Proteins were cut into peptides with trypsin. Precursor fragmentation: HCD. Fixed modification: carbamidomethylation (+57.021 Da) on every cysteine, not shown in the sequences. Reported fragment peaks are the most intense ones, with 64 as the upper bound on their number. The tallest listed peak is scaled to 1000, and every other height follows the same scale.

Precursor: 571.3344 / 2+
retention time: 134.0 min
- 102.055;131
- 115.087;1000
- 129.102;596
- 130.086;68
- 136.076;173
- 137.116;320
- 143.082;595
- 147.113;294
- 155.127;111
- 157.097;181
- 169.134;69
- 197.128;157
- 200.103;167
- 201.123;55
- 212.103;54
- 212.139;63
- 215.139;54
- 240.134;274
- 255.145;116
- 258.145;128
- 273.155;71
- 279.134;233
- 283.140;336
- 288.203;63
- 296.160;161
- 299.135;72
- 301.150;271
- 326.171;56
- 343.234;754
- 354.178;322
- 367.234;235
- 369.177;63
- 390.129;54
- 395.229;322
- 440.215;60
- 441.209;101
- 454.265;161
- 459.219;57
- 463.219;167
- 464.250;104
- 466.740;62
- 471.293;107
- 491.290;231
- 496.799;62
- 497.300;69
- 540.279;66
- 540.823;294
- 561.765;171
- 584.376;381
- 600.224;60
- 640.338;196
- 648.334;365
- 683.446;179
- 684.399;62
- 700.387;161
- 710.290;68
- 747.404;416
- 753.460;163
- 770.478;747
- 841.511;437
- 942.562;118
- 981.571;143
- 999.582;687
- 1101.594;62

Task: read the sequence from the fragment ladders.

Precursor neutral mass is 1140.654 Da (m/z 571.3344, charge state 2+).

Reading the y ions from the C-terminus, with water plus a proton (19.018) as the start:
y1 147.113: +128.095 = K
y3 343.234: +196.121 = tentatively P + V, order unknown
y4 471.293: +128.059 = Q
y5 584.376: +113.083 = L/I
y6 683.446: +99.070 = V
y7 770.478: +87.032 = S
y8 841.511: +71.033 = A
y9 942.562: +101.051 = T
y10 999.582: +57.020 = G
From the final y ion to the whole peptide (MH+): 142.08 = a gap consistent with A + A

b ladder, read from the N-terminal end, beginning with a proton (1.007):
b ion 143.082: +142.075 = a gap consistent with A + A
b ion 200.103: +57.021 = G
b ion 301.150: +101.047 = T
b ion 459.219: +158.069 = tentatively A + S, or G + T, order unknown

That gives [142.075 Da]GTASVLQ[196.121 Da]K; these steps do not settle the rest. Each L may be isoleucine.

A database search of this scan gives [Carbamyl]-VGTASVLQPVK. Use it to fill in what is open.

142.075: [Carbamyl]-V, 142.074 by calculation
196.121: PV, 196.121 by calculation
Peptide mass: 1140.650 Da (calculated).

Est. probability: 99%
What each peak is: 115.087 (a_1), 343.234 (y_3), 770.478 (y_7), 999.582 (y_10), 129.102 (y_1-H2O), 143.082 (b_1), 841.511 (y_8), 584.376 (y_5), 283.140 (b_3-H2O), 354.178 (b_4-H2O), 147.113 (y_1), 240.134 (int(ASV-H2O)), 301.150 (b_3), 491.290 (y_10-H2O(2+)), 683.446 (y_6), 200.103 (b_2), 454.265 (y_4-NH3), 197.128 (int(PV)), 981.571 (y_10-H2O), 258.145 (int(ASV)), 942.562 (y_9), 471.293 (y_4), 441.209 (b_5-H2O), 273.155 (a_3), 169.134 (int(PV-CO)), 130.086 (y_1-NH3), 540.279 (b_6-H2O), 459.219 (b_5)